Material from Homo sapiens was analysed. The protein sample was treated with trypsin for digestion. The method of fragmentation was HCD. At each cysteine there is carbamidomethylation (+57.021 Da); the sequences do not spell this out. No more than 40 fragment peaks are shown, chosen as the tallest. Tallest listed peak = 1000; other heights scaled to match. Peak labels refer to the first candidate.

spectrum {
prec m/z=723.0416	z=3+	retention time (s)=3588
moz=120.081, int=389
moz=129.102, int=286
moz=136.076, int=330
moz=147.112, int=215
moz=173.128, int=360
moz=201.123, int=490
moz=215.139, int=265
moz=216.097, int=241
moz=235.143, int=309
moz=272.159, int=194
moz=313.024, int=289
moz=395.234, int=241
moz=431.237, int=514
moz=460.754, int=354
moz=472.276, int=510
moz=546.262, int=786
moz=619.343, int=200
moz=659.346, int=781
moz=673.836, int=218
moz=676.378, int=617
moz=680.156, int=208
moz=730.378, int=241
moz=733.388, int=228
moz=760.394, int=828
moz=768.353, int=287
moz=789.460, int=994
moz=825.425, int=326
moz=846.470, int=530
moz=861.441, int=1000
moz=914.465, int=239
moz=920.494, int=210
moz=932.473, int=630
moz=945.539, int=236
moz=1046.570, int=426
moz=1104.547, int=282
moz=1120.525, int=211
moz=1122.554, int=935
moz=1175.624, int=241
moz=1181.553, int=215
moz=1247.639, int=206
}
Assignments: 431.237 is y4+; 546.262 is y5+ +D; 659.346 is y6+ +L; 760.394 is y7+ +T; 861.441 is y8+ +T; 932.473 is y9+ +A; 676.378 is b6+; 789.460 is b7+ +L; 395.234 is b7++; 920.494 is b8+ +M; 460.754 is b8++; 1122.554 is b10+ +SD; 914.465 is y9-H2O+; 1104.547 is b10-H2O+; 215.139 is internal-TI
Leading candidate: HPQTIVLMSDLATTLDAQGR 99%
PTMs: none
Formula: C92H155N27O31S
Share of listed intensity explained: 54%
Backbone bonds with an ion: 10 of 19
Protein: Tetratricopeptide repeat protein 19, mitochondrial (TTC19, Q6DKK2)
Position in protein: 275-294
Species: Homo sapiens